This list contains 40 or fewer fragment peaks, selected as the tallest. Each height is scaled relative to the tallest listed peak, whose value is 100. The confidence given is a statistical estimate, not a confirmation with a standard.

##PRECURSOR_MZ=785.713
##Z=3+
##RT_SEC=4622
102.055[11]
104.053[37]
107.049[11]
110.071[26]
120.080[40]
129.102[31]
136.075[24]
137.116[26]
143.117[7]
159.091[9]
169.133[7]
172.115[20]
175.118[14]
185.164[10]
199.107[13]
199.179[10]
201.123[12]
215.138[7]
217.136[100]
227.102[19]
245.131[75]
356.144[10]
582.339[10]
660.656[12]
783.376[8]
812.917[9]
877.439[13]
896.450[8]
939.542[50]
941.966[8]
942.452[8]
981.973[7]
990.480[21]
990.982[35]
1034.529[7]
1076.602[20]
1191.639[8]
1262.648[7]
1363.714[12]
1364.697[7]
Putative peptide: MLMPEENFTADHPFLFFIR 99%
Formula: C111H159N25O28S2 | Cleavages seen: 12 of 18 | Source protein: Leukocyte elastase inhibitor (SERPINB1, P30740) | Protein positions: 345-363 | Taxon: Homo sapiens | Measured neutral mass: 2354.117 Da
Explained peaks:
- 102.06: imm(E)
- 104.05: imm(M)
- 110.07: imm(H)
- 120.08: imm(F)
- 175.12: y1
- 199.11: int. PE-CO
- 217.14: a2
- 227.10: int. PE
- 245.13: b2
- 356.14: int. PEE
- 582.34: y4
- 660.66: y16³⁺
- 812.92: y13²⁺
- 877.44: y14²⁺
- 939.54: y7
- 941.97: y15²⁺
- 981.97: y16-NH3²⁺
- 990.48: y16²⁺
- 990.98: y16²⁺ 13C
- 1076.60: y8
- 1191.64: y9
- 1262.65: y10
- 1363.71: y11

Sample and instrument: Organism of origin: Homo sapiens. Conditions of this sample: material: cell lysate; method: SILAC, Q Exactive; silac pair: MCF-10A vs MCF-7. Fragmentation = HCD.